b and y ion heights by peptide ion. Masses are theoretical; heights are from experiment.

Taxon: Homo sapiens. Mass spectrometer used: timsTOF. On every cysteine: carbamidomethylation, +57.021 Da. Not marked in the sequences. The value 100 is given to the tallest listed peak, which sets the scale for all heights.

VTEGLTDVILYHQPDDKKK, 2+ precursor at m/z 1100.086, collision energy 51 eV
```
500.271[83%] = b5
518.330[100%] = y4
716.346[28%] = b7
730.409[45%] = y6
995.527[93%] = y8
1158.590[50%] = y9
1469.763[61%] = b13
```

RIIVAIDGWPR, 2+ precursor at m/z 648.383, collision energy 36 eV
```
383.277[35%] = b3
515.273[100%] = y4
553.382[46%] = b5
630.299[67%] = y5
743.383[37%] = y6
781.493[77%] = b7
814.421[44%] = y7
838.515[24%] = b8
913.489[26%] = y8
1026.573[22%] = y9
1121.647[28%] = b10
1139.657[30%] = y10
```

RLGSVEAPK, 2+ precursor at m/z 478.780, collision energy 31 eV
```
244.166[35%] = y2
315.203[17%] = y3
327.214[13%] = b3
414.246[20%] = b4
513.314[17%] = b5
543.314[10%] = y5
642.357[100%] = b6
687.367[12%] = y7
713.394[45%] = b7
800.451[10%] = y8
810.447[6%] = b8
```

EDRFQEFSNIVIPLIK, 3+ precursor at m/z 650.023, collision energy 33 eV
```
403.177[65%] = b6²⁺
470.334[100%] = y4
520.228[39%] = b8²⁺
577.249[79%] = b9²⁺
583.418[29%] = y5
682.486[42%] = y6
795.570[44%] = y7
805.348[50%] = b6
909.613[22%] = y8
952.416[60%] = b7
1039.448[27%] = b8
1153.491[38%] = b9
1266.575[40%] = b10
```

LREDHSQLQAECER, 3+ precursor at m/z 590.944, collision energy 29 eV
```
326.164[54%] = b5²⁺
369.680[76%] = b6²⁺
396.669[66%] = y6²⁺
399.235[8%] = b3
433.709[100%] = b7²⁺
464.192[38%] = y3
490.251[82%] = b8²⁺
514.262[58%] = b4
554.281[66%] = b9²⁺
593.235[39%] = y4
651.321[82%] = b5
664.272[88%] = y5
686.799[46%] = y11²⁺
738.353[17%] = b6
792.331[46%] = y6
829.371[59%] = y13²⁺
866.411[44%] = b7
905.415[70%] = y7
1033.473[42%] = y8
1120.505[15%] = y9
```